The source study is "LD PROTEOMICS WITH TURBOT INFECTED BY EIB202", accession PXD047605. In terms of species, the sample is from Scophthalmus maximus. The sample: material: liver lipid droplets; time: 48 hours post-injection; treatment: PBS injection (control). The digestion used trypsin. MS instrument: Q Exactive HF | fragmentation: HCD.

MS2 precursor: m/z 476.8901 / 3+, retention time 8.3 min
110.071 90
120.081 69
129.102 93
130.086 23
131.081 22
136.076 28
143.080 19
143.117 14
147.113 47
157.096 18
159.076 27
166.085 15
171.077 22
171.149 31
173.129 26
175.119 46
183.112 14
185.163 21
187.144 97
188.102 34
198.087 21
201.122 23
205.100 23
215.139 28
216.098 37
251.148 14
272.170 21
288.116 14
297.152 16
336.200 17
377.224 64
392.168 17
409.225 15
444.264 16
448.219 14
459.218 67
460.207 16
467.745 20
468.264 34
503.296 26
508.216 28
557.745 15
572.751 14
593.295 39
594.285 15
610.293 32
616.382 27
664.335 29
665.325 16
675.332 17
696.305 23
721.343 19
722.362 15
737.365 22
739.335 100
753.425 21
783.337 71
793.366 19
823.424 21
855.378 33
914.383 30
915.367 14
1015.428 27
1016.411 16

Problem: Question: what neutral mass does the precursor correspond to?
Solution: 1427.648 Da = 3 × (m/z − 1.00728).

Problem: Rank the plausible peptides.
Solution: NTVVTMSGDDHPR (prob. 99%)

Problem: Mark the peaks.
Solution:
m/z 110.07: immonium H
m/z 175.12: y1
m/z 188.10: a2
m/z 198.09: b2-H2O
m/z 216.10: b2
m/z 272.17: y2
m/z 297.15: b3-H2O
m/z 392.17: y7²⁺
m/z 409.23: y3
m/z 508.22: y9²⁺
m/z 557.75: y10²⁺
m/z 696.31: y6
m/z 783.34: y7
m/z 914.38: y8
m/z 1015.43: y9

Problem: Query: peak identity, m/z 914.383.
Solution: m/z 914.383 is y8: the last 8 residues (MSGDDHPR), charge 1+.

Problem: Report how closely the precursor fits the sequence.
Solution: The calculated value is m/z 476.8894, and the resulting error is +1.5 ppm.